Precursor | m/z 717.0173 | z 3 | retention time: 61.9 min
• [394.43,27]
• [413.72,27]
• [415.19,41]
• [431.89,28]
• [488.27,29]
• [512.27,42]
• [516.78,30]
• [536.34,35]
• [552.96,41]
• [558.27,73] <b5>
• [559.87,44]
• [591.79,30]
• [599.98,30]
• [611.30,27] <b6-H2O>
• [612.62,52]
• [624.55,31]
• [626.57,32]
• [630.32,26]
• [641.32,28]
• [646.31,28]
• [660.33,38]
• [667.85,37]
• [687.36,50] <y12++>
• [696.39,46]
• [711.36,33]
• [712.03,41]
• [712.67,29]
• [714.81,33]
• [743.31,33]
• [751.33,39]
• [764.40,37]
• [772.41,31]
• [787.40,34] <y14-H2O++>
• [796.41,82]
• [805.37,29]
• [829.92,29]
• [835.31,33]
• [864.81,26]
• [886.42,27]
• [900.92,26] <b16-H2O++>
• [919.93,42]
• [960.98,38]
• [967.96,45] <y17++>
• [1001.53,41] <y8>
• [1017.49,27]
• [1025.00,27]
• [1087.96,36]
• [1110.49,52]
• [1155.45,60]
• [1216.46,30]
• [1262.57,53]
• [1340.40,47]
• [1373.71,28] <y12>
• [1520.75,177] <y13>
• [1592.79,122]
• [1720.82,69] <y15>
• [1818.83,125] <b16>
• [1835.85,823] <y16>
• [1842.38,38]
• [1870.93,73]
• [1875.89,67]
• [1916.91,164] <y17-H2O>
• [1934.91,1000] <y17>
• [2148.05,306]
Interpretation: TLVDEAM[+15.9949]DGTVVWDRNIAK
Assignment confidence: good
Formula: C92H149N25O32S; Intensity explained: 55%; Cleavages seen: 8 of 18; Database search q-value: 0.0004; Order not shown by the fragments: T1-L2, D8-V11, V12-N16, I17-K19

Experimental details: Protease used: trypsin. Instrument of acquisition: timsTOF Pro.